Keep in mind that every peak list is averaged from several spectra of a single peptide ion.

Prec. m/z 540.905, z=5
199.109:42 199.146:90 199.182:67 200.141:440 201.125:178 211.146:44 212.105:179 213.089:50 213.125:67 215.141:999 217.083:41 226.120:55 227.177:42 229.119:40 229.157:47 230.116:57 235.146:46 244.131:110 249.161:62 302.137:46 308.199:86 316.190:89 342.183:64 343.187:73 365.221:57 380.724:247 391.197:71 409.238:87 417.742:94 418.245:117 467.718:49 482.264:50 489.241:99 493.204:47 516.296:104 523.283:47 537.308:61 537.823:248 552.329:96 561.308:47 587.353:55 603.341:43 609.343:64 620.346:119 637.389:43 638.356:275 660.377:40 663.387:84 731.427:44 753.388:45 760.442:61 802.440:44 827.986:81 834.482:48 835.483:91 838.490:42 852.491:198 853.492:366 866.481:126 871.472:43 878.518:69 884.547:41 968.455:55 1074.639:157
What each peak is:
y7 878.518
y9 +PV 1074.639
y9++ 537.823
y10++ +V 587.353
y15++ 827.986
y15+++ 552.329
b3 +YIN 391.197
b5 +IG 561.308
b6 +V 660.377
a2 249.161
parent-H2O^5 537.308
Candidates, best first:
  YINIGVAVDTPN[Deamidated]GLVVPVFKDVNKK [probable]
Mods: deamidation on N12
Calculated monoisotopic mass: 2699.4898 Da
Share of listed intensity explained: 15%
Organism: Escherichia coli
Stretches of unproven order: Y1-N3, I4-G5, A7-T10, P11-V15, P17-V18, F19-K25

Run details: The sample is from Escherichia coli. These are HCD spectra.